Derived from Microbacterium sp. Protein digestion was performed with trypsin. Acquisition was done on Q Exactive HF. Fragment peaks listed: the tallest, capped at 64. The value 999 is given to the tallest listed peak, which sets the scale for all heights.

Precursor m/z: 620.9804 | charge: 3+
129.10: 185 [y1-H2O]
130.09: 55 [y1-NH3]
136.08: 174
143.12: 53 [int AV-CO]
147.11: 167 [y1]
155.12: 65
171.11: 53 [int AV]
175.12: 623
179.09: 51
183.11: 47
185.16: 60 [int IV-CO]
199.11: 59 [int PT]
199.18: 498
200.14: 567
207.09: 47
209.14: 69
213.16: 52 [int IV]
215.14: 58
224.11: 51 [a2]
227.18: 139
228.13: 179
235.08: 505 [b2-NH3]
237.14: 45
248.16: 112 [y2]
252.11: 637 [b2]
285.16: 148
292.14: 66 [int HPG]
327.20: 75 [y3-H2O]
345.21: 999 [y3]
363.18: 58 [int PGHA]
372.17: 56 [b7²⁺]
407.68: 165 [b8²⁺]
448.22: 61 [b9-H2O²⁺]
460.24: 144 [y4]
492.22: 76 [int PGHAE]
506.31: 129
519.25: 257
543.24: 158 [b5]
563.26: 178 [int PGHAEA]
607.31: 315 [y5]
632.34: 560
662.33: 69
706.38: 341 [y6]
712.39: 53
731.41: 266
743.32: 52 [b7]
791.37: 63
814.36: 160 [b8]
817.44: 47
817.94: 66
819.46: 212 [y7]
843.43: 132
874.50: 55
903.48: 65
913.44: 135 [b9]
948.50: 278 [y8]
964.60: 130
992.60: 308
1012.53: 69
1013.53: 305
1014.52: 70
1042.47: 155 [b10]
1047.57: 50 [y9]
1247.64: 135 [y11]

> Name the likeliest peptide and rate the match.
- NHPGHAEAVEIVFDPTK | 99%
Probable second peptide in the scan: ILGEGRPLGVHVIASADR, charge 3, m/z 620.69; its peaks: y1 = 175.12, b2 = 227.18, y5 = 519.25, y6 = 632.34, y7 = 731.41, b10 = 992.60